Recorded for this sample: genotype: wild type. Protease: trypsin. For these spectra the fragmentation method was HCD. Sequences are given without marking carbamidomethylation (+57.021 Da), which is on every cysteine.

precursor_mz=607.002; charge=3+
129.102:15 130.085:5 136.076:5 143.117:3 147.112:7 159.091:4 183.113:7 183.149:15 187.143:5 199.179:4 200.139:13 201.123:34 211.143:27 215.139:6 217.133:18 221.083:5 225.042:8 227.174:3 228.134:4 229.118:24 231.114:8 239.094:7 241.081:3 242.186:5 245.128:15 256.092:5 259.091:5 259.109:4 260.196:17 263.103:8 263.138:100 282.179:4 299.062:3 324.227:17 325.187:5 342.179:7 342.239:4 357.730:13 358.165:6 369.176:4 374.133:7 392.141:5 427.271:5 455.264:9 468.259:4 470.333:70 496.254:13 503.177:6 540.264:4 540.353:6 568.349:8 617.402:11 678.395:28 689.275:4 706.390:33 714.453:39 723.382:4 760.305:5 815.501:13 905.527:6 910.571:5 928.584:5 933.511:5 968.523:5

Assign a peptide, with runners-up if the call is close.
VEEFDASLLTPFPLLK
Estimated probability: 99%

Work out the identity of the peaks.
470.333 [y4], 714.453 [y6], 201.123 [a2], 229.118 [b2], 324.227 [int PLL], 260.196 [y2], 129.102 [y1-18], 815.501 [y7], 357.730 [y6(2+)], 617.402 [y5], 455.264 [int PFPL], 568.349 [int PFPLL], 374.133 [int EFD-18], 147.112 [y1], 342.179 [int PFP], 910.571 [y8-18], 242.186 [y2-18], 392.141 [int EFD], 187.143 [y3(2+)], 130.085 [y1-17], 928.584 [y8]

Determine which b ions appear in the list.
b2.

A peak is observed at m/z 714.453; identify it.
The m/z 714.453 peak is y6, meaning the last 6 residues (PFPLLK), charge 1+.

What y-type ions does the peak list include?
y1, y2, y3, y4, y5, y6, y7 and y8.